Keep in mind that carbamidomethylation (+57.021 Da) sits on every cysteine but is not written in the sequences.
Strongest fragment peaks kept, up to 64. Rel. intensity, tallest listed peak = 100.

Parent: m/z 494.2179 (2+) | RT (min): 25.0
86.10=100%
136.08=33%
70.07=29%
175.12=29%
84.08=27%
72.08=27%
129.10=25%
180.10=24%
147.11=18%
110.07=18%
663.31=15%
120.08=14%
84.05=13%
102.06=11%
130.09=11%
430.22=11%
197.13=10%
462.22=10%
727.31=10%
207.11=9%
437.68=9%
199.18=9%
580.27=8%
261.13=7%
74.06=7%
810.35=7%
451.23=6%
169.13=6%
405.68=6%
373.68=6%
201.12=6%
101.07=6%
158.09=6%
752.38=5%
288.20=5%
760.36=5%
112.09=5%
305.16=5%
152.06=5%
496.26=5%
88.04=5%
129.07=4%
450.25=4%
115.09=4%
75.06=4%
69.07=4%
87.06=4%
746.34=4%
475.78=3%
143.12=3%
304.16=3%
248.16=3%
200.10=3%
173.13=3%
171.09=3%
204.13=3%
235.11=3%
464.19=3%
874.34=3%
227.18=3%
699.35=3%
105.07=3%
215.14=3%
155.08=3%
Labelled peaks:
  175.12 y1
  304.16 y2
  451.23 y3
  580.27 y4
  727.31 y5
  874.34 y6
  437.68 y6++
  261.13 b2
  158.09 y1-NH3
  663.31 y5-CH4SO
  810.35 y6-CH4SO
  405.68 y6-CH4SO++
  197.13 b2-CH4SO
  462.22 p-CH4SO++
  84.05 Imm-E-H2O
  86.10 Imm-L/I
  102.06 Imm-E
  112.09 Imm-R-NH3
  120.08 Imm-F
Interpretation: IM(+15.99)M(+15.99)EFER (confidence 0.99)
Formula: C41H66N10O14S2
Theoretical neutral mass: 986.4201 Da
Explained intensity: 42%
Source protein: Charged multivesicular body protein 2a (CHMP2A, O43633)
Location: 125-131
Species: Homo sapiens
Residues the ladder does not order: none

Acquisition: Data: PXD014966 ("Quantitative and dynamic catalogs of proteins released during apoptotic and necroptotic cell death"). Taxonomy: Homo sapiens. Urea denaturation and sonication, DTT reduction, iodoacetamide alkylation, LysC/trypsin overnight digestion, C18 StageTip cleanup; label-free LC-MS/MS on Orbitrap instruments. The sample: time: 1 h; method: label-free. Protein digestion was performed with trypsin. MS2 fragmentation method: HCD.